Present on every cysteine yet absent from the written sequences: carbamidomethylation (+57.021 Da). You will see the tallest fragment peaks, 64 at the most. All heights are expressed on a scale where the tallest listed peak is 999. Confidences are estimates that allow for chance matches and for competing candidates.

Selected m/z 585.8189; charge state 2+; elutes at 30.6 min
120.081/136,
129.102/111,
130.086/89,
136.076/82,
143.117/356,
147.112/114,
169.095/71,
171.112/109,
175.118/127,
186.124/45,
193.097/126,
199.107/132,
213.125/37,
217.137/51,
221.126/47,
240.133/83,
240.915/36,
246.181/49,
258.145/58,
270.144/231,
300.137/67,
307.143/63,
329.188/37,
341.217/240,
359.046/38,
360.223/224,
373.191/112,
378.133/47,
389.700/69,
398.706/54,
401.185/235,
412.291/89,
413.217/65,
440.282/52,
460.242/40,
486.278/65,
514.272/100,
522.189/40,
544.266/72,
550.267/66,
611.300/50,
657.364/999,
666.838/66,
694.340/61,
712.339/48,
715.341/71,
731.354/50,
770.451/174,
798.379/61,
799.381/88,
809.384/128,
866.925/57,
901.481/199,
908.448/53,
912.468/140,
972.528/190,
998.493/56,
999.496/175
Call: TPAMIPASVQR [0.99]
Error: +0.5 ppm | Explained intensity: 41% | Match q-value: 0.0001 | Organism: Caenorhabditis elegans | Measured neutral mass: 1169.623 Da
Fragment matches: 171.112 -> a2; 175.118 -> y1; 199.107 -> b2; 240.133 -> internal ASV-H2O; 258.145 -> internal ASV; 270.144 -> b3; 300.137 -> internal PAM; 329.188 -> y6++; 373.191 -> a4; 401.185 -> b4; 514.272 -> b5; 657.364 -> y6; 770.451 -> y7; 972.528 -> y9

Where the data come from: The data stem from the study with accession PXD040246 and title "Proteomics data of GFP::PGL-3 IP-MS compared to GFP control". Material from Caenorhabditis elegans was analysed. The protease here was trypsin. The fragmentation method was HCD, and the measurements were made on Orbitrap Exploris 480.